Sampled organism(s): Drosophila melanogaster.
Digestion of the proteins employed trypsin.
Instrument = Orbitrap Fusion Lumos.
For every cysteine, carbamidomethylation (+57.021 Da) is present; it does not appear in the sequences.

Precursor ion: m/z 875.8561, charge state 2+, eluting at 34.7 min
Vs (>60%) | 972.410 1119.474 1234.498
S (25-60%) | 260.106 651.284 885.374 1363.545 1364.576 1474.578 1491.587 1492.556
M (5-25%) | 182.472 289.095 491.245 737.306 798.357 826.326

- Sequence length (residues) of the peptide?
  Number of residues: 14.

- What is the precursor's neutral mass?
  Mass (neutral) 1749.698 Da, computed as (m/z − 1.00728) × 2.

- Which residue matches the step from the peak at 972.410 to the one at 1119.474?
  Subtraction gives 147.064, which matches the residue mass of phenylalanine (F) (147.068).

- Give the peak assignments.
  b2 260.106 | int(CQ) 289.095 | y4 491.245 | y5 651.284 | y12-H2O^2+ 737.306 | y6 798.357 | y13^2+ 826.326 | y7 885.374 | y8 972.410 | y9 1119.474 | y10 1234.498 | y11 1363.545 | y12-NH3 1474.578 | y12 1491.587

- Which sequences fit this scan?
  VCQEDFSSFCSQEK (prob. 99%)

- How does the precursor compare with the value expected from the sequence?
  The m/z should be 875.8560 in theory, so the error is +0.1 ppm.

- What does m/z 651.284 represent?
  Peak at m/z 651.284, assigned y5: the last 5 residues (CSQEK), charge 1+.

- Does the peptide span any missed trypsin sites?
  None.